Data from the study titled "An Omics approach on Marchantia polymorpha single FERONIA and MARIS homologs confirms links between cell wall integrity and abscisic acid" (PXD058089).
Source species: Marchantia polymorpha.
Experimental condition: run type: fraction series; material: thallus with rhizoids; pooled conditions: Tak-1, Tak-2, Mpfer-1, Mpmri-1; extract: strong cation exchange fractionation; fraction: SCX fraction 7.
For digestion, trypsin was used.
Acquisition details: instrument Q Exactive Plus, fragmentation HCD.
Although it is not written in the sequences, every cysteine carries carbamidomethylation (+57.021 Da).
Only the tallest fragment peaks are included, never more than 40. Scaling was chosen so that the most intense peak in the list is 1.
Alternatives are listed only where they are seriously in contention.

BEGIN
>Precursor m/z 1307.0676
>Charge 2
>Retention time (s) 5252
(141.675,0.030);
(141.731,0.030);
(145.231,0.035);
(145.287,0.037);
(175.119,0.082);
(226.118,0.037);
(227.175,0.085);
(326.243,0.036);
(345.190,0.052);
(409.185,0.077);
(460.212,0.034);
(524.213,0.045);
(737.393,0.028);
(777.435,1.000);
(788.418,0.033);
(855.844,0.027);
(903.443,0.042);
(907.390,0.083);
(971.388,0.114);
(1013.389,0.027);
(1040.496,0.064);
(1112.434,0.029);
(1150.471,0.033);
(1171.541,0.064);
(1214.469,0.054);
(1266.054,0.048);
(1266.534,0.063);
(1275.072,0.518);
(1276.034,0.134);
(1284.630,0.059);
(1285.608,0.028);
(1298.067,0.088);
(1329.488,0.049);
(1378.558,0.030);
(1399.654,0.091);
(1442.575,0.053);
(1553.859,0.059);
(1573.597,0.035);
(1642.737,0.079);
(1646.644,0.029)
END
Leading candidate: ILVFDEADHMLDQDGFQDDSM(ox)R 99%
Theoretical neutral mass: 2612.1159 Da; Precursor error: +1.8 ppm; Backbone bonds with an ion: 13 of 21; Source protein: RNA helicase (AXG93_1923s1700, A0A176VDJ7); Location: 295-316; Organism: Marchantia polymorpha; Precursor neutral mass: 2612.121 Da; Order taken from the database: F4-D5, E6-A7, Q13-D14, G15-D18, S20-M21
Explained peaks:
175.119  y1
227.175  b2
326.243  b3
345.190  y3-64
409.185  y3
460.212  y4-64
524.213  y4
788.418  b7
855.844  y14^2
903.443  b8
907.390  y8-64
971.388  y8
1013.389  y17^2
1040.496  b9
1150.471  y10-64
1171.541  b10
1214.469  y10
1284.630  b11
1298.067  precursor-18^2
1329.488  y11
1399.654  b12
1442.575  y12
1642.737  b14